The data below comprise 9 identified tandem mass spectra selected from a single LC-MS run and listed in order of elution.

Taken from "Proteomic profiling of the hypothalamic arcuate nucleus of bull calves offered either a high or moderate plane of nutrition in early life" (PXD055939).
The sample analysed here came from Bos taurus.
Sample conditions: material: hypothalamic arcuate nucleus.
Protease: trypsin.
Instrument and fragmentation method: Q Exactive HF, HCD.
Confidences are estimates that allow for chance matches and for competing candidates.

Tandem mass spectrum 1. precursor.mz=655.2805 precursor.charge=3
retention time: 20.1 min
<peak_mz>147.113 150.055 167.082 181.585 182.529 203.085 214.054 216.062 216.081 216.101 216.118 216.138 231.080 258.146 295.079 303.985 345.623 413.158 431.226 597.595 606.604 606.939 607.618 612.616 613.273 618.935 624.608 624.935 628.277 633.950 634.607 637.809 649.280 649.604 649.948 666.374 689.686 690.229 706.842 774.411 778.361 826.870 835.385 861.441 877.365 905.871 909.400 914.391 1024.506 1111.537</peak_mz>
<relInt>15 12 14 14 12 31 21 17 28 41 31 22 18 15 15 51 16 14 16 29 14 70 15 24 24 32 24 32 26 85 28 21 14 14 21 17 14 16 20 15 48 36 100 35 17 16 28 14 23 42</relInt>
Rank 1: M[Oxidation]M[Oxidation]NGSHYSYSENRVEK
Reliability: very high
Other candidates: nothing close
Formula: C80H122N24O30S2 | Matched intensity: 41% | Measured neutral mass: 1962.820 Da
Labelled peaks: y14++ 835.385, p-CH4SO+++ 633.950, y13++ 778.361, y9 1111.537, y14-NH3++ 826.870, y7 861.441, y8 1024.506, y10++ 637.809, b2-CH4SO 231.080, b6++ 345.623, b6 690.229, y7++ 431.226, y6 774.411, y1 147.113, b2 295.079, y2-H2O 258.146, p-NH3+++ 649.604, p-H2O+++ 649.280

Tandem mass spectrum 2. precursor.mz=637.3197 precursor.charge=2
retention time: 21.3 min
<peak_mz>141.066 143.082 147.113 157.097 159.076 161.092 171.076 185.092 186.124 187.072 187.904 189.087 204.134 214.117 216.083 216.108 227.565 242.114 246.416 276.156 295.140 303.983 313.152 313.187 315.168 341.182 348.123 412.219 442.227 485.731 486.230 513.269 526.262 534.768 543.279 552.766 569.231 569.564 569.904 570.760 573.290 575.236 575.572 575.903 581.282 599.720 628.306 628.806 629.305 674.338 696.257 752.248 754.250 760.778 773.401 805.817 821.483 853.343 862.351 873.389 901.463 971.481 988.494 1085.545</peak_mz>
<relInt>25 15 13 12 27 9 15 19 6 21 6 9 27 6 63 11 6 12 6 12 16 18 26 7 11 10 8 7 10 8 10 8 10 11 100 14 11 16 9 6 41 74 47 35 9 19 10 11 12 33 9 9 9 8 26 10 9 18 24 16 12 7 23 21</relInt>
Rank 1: STPSQVTPAEEK
Reliability: very high
Other candidates: nothing close
Formula: C53H88N14O22 | Matched intensity: 39% | Measured neutral mass: 1272.625 Da
Labelled peaks: y10++ 543.279, y5 573.290, y6 674.338, int(PSQ) 313.152, y7 773.401, y9 988.494, y10 1085.545, int(PSQ-H2O) 295.140, b2-H2O 171.076, y1 147.113, y8 901.463, p-NH3++ iso1 629.305, y2 276.156, p-NH3++ 628.806, int(SQV) 315.168, y10-NH3++ 534.768, p-H2O++ 628.306, y8-H2O++ 442.227, b2 189.087, a2 161.092, int(PSQVT) 513.269, int(PSQV) 412.219

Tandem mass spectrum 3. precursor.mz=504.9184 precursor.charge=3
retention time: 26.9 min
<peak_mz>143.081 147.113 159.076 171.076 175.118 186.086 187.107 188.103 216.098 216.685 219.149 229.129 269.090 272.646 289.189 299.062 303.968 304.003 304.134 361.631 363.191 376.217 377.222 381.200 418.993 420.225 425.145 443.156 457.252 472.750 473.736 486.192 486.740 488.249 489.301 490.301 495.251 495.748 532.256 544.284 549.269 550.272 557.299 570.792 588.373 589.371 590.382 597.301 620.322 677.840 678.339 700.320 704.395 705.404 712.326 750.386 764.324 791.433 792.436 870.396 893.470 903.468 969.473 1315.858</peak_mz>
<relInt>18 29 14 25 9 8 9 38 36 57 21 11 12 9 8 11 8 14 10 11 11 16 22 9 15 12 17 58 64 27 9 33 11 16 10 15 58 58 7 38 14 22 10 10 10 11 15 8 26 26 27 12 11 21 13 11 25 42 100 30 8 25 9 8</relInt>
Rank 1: GTDVREPDVSPQGR
Reliability: very high
Other candidates: nothing close
Formula: C61H101N21O24 | Matched intensity: 19% | Measured neutral mass: 1511.733 Da
Labelled peaks: y4 457.252, y5 544.284, b8 870.396, y12++ iso1 678.339, y12++ 677.840, y11++ 620.322, b2 159.076, y4++ 229.129, y10++ 570.792, y1 175.118, y5++ 272.646

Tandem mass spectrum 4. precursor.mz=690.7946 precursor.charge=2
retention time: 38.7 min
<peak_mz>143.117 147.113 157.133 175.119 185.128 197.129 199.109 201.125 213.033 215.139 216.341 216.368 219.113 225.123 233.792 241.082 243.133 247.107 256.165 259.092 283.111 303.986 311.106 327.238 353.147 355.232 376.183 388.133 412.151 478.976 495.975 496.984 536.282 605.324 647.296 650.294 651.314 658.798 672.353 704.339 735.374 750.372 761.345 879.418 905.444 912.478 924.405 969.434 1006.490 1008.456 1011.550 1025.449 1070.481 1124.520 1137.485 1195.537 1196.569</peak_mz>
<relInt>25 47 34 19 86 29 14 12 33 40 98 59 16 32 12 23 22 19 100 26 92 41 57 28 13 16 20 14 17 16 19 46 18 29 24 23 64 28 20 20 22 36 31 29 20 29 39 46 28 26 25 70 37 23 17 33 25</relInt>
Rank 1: M[Oxidation]YTSM[Oxidation]SDC[Carbamidomethyl]LIK
Reliability: high
Other candidates: nothing close
Formula: C56H93N13O21S3 | Matched intensity: 22% | Measured neutral mass: 1379.575 Da
Labelled peaks: a2 283.111, b2 311.106, y1 147.113, y8 969.434, y9 1070.481, p-CH4SO++ 658.798, y9-CH4SO 1006.490, y6 735.374, y8-CH4SO 905.444, b2-CH4SO 247.107, b3 412.151

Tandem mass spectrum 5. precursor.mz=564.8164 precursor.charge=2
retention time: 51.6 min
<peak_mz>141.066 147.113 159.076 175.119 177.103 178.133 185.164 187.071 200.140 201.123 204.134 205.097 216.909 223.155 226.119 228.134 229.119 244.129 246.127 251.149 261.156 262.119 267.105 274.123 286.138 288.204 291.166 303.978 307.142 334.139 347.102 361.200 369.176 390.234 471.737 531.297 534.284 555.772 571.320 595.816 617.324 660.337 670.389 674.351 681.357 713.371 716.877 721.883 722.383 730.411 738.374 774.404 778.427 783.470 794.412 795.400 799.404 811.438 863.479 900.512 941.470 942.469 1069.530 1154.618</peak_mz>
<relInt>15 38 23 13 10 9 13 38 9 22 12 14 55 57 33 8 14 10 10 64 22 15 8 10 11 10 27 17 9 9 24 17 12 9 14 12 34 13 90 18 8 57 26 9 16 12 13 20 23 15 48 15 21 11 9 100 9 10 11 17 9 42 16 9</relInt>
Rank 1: VEGILQDVQK
Reliability: high
Other candidates: nothing close
Formula: C49H85N13O17 | Matched intensity: 13% | Measured neutral mass: 1127.618 Da
Labelled peaks: b7-NH3 738.374, y1 147.113, a2 201.123, y8 900.512, y6 730.411, b2 229.119, y6-NH3 713.371, b3 286.138, y5 617.324
Looks chimeric with: ADC[Carbamidomethyl]LVPGEIR (2+, m/z 565.29): y1 175.119, b2 187.071, y2 288.204, b3 347.102, y5 571.320, y6 670.389, y7 783.470

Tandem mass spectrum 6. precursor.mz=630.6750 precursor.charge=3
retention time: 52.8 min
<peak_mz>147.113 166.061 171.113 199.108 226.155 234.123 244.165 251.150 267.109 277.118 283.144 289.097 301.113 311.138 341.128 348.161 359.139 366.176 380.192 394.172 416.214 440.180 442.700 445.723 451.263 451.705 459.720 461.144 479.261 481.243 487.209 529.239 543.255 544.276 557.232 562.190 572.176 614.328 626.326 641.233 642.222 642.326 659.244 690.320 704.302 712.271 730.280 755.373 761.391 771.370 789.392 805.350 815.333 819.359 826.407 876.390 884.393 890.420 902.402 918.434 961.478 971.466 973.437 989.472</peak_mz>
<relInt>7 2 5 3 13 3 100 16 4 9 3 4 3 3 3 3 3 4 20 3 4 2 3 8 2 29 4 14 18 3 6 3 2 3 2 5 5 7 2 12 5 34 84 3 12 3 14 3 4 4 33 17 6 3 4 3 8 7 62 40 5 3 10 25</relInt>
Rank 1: LHDIEFYKARVEELK
Reliability: high
Other candidates: nothing close
Formula: C87H136N22O25 | Matched intensity: 13% | Measured neutral mass: 1889.003 Da
Labelled peaks: b7 918.434, b4 479.261, b2 251.150, y1 147.113, b7++ 459.720, b3 366.176, b6 755.373, a4 451.263
Looks chimeric with: LHEVYFEAPTC[Carbamidomethyl]QGDPK (3+, m/z 630.96): y2 244.165, b3 380.192, y4 416.214, b5 642.326, y6 704.302, b6 789.392, y7 805.350, y8 902.402, y9 973.437, b8 989.472

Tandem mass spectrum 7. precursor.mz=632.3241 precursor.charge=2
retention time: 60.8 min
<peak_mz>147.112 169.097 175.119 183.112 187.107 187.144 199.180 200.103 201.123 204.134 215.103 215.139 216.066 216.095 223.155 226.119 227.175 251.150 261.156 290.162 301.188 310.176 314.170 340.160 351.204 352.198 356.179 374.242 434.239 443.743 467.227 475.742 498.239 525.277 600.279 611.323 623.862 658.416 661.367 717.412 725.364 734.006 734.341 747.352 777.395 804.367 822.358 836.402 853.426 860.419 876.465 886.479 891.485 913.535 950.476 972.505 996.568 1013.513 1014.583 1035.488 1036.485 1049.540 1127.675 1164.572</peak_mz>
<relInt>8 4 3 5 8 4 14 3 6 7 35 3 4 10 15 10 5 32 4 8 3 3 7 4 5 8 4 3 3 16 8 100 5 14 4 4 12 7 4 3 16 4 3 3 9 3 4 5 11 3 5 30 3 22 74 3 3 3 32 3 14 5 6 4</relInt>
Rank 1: VDVPQNLM[Oxidation]FGK
Reliability: very high
Other candidates: nothing close
Formula: C56H90N14O17S | Matched intensity: 58% | Measured neutral mass: 1262.634 Da
Labelled peaks: y8++ 475.742, y8 950.476, b2 215.103, y8-CH4SO 886.479, y8-CH4SO++ 443.743, y6 725.364, y9++ 525.277, y7 853.426, int(PQ) 226.119, a2 187.107, y8-NH3++ 467.227, y1 147.112, b3 314.170, y2 204.134, y4 498.239, y3 351.204, y9 1049.540, y7-NH3 836.402, y5 611.323, int(PQNLM[Oxidation]) 600.279, y6-CH4SO 661.367, int(PQN) 340.160, y10 1164.572, int(PQNLM[Oxidation]F) 747.352, y4-CH4SO 434.239
Looks chimeric with: HLTPVTLELGGK (2+, m/z 632.87): b2 251.150, y3 261.156, b3 352.198, y4 374.242, y7 717.412, y9 913.535, y10 1014.583

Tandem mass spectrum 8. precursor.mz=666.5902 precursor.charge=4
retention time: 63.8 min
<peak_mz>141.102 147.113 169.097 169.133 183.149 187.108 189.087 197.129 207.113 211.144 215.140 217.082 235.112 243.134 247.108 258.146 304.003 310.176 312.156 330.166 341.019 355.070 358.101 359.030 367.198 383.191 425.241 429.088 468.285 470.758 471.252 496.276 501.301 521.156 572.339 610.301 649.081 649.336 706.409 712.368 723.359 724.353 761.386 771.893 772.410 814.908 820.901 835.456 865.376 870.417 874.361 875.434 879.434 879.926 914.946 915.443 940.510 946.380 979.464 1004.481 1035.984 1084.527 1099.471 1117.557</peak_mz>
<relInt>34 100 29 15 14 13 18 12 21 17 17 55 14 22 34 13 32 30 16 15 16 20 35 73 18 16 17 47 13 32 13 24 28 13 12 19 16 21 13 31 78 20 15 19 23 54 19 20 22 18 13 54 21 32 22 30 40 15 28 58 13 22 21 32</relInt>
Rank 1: APVDLPLEAESTEHPHPAAEAPGLSK
Reliability: high
Other candidates: nothing close
Formula: C117H183N31O40 | Matched intensity: 43% | Measured neutral mass: 2662.332 Da
Labelled peaks: y1 147.113, y21+++ 723.359, y16++ 814.908, y10 940.510, a2 141.102, y10++ 470.758, y18++ iso1 915.443, b2 169.097, y19++ 979.464, y5 501.301, b5 496.276, y8 772.410, y18++ 914.946, y21++ 1084.527, y17++ 879.434, b8 835.456, y18+++ 610.301, y17-H2O++ 870.417, int(PVDL) 425.241, b4 383.191, int(PVD) 312.156, int(GLS) 258.146, b7 706.409, a5 468.285, y6 572.339

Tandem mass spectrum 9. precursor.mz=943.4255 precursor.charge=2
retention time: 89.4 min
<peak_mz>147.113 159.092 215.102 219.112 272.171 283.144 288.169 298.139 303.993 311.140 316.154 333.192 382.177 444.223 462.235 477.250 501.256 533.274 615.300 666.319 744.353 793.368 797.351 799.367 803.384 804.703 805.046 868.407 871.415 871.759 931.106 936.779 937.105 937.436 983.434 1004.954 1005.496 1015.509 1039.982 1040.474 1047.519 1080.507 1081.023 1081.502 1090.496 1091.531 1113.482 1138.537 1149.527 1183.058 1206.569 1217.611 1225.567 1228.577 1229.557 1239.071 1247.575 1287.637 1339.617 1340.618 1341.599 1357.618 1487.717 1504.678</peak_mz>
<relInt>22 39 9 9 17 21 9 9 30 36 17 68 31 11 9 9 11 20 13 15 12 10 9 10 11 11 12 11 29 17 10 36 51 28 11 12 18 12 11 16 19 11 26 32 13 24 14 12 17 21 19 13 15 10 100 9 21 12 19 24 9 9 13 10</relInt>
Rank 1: YFAFQPDDVYYC[Carbamidomethyl]GIK
Reliability: very high
Other candidates: nothing close
Formula: C90H120N18O25S | Matched intensity: 25% | Measured neutral mass: 1884.836 Da
Labelled peaks: y10 1229.557, b2 311.140, b3 382.177, y11-H2O iso1 1340.618, y1 147.113, a2 283.144, y11-H2O 1339.617, y6 803.384, int(AFQP) 444.223, y12 1504.678, y4 477.250, y11 1357.618